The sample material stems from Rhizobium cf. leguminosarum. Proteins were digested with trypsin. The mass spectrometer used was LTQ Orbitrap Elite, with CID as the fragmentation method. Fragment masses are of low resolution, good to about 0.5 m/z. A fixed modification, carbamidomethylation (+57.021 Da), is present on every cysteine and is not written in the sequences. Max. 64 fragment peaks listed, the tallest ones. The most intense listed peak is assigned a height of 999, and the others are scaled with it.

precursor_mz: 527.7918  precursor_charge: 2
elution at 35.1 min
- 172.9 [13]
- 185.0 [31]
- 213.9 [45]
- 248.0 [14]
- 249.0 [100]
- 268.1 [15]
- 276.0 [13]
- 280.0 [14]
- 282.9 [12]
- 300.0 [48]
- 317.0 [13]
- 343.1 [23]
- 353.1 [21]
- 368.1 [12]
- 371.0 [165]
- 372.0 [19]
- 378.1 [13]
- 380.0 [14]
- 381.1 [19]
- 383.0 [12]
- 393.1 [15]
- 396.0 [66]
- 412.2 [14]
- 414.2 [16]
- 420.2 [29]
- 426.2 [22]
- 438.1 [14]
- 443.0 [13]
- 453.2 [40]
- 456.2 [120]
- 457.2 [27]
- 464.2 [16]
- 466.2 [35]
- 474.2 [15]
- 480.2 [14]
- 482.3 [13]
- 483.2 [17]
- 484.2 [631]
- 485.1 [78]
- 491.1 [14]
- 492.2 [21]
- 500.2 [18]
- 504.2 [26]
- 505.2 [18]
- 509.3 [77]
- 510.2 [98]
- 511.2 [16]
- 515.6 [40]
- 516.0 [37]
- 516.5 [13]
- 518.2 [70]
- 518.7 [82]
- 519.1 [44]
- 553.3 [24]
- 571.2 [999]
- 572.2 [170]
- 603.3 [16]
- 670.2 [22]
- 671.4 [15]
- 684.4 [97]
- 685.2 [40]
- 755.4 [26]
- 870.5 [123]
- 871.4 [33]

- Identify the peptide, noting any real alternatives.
  ALDAIPPETK
Assignment confidence: very high, 99%

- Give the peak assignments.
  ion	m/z
b2+	185.0
b3+	300.0
a4+	343.1
b4-H2O+	353.1
b4+	371.0
b4+ isotope	372.0
y4-H2O+ or a5+	456.2
b5-H2O+	466.2
b5+	484.2
b5+ isotope	485.1
y9++	492.2
p-H2O++	518.7
y5+	571.2
y5+ isotope	572.2
y6+	684.4
y7+	755.4
y8+	870.5
y8+ isotope	871.4